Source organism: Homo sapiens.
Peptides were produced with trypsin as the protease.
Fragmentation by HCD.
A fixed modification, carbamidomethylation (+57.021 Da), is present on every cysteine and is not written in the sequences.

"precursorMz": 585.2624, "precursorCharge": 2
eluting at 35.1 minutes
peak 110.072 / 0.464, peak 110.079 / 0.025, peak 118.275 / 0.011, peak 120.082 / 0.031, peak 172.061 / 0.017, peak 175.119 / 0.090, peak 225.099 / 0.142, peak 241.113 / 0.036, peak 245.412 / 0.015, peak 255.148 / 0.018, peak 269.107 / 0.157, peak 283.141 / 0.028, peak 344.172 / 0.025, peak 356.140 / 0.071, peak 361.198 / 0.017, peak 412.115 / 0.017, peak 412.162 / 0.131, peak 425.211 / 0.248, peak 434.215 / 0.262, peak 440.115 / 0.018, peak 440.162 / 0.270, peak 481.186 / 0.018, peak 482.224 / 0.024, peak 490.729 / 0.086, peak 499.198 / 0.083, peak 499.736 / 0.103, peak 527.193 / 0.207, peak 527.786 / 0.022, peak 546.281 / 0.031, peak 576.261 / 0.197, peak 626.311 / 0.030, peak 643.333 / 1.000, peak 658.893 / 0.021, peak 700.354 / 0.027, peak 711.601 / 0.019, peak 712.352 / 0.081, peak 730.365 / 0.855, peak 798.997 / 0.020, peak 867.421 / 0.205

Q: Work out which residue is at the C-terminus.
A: Arginine, R.

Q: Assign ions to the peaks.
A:
| m/z | ion |
|---|---|
| 110.072 | immonium H |
| 172.061 | b1 |
| 175.119 | y1 |
| 225.099 | int. HS |
| 241.113 | int. MH-CO |
| 269.107 | int. MH |
| 283.141 | int. PGQ |
| 344.172 | y2-NH3 |
| 356.140 | int. MHS |
| 361.198 | y2 |
| 412.162 | a3 |
| 425.211 | y7-H2O^2 |
| 434.215 | y7^2 |
| 440.162 | b3 |
| 490.729 | y8-H2O^2 |
| 499.198 | a4 |
| 499.736 | y8^2 |
| 527.193 | b4 |
| 546.281 | y4 |
| 576.261 | precursor-H2O^2 |
| 626.311 | y5-NH3 |
| 643.333 | y5 |
| 712.352 | y6-H2O |
| 730.365 | y6 |
| 867.421 | y7 |

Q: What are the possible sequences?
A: (ac)-EMHSPGQWR (firm)